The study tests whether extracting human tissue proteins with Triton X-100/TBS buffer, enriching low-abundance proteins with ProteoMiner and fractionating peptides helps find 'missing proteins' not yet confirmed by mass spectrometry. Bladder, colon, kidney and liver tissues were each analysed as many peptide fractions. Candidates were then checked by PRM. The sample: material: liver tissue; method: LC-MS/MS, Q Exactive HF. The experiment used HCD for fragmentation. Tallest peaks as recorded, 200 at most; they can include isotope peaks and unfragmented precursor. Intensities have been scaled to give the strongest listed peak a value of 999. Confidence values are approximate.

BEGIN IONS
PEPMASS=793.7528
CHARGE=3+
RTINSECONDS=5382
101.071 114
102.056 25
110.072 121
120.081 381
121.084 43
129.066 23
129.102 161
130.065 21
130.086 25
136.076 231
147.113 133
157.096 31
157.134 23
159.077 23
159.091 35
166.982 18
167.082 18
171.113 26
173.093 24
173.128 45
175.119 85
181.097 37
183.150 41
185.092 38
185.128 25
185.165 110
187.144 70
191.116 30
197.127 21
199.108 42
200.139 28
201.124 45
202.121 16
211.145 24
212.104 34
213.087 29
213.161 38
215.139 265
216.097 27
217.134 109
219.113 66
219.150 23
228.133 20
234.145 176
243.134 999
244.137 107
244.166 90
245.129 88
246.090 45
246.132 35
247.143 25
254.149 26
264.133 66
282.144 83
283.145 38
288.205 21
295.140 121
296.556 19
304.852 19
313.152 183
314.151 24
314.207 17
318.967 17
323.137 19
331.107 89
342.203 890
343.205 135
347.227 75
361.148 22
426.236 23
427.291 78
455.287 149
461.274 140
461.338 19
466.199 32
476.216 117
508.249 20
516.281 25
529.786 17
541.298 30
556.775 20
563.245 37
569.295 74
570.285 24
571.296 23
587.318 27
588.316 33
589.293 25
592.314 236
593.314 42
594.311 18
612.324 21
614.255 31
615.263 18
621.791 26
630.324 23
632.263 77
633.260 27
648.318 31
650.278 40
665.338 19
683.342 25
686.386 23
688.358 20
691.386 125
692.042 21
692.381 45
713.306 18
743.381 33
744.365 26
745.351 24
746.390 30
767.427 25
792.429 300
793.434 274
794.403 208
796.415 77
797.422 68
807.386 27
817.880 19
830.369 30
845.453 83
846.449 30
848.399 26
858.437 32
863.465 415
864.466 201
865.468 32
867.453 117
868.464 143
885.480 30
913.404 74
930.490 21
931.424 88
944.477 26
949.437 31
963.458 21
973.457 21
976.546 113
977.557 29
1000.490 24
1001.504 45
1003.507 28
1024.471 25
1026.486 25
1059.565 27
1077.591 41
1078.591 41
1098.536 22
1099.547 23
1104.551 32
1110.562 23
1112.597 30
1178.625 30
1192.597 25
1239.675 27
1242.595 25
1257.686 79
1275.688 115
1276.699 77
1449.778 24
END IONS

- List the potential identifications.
  LEVIPSQYSSPTTIATVMNLSK, secure

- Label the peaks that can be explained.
  101.071: imm(Q), 102.056: imm(E), 129.102: y1-H2O, 130.086: y1-NH3, 136.076: imm(Y), 147.113: y1, 157.096: int. PS-CO, 157.134: int. IA-CO, 167.082: int. PS-H2O, 171.113: int. PT-CO, 173.093: int. AT, 173.128: int. TV-CO, 181.097: int. PT-H2O, 183.150: int. IP-CO, 185.092: int. PS, 185.128: int. IA, 185.165: int. VI-CO, 199.108: int. PT, 200.139: int. NL-CO, 201.124: int. TV, 211.145: int. IP, 213.161: int. VI, 215.139: a2, 216.097: int. SQ, 228.133: int. NL, 234.145: y2, 243.134: b2, 244.137: b2 M+1, 246.090: int. MN, 295.140: int. PSQ-H2O, 313.152: int. PSQ, 314.207: a3, 342.203: b3, 343.205: b3 M+1, 347.227: y3, 426.236: int. IPSQ, 427.291: a4, 455.287: b4, 461.274: y4, 476.216: int. PSQY, 563.245: int. PSQYS, 592.314: y5, 593.314: y5 M+1, 650.278: int. PSQYSS, 691.386: y6, 767.427: b7, 845.453: y8-H2O, 846.449: y8-H2O M+1, 863.465: y8, 864.466: y8 M+1, 865.468: y8 M+2, 930.490: b8, 976.546: y9, 977.557: y9 M+1, 1000.490: b9-NH3, 1077.591: y10, 1078.591: y10 M+1, 1104.551: b10, 1178.625: y11, 1257.686: y12-H2O, 1275.688: y12, 1276.699: y12 M+1, 1449.778: y14

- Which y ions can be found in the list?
  y1, y2, y3, y4, y5, y6, y8, y9, y10, y11, y12 and y14.

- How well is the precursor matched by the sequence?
  m/z (calc) = 793.7540; error = -1.6 ppm.

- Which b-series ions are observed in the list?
  b2, b3, b4, b7, b8 and b10.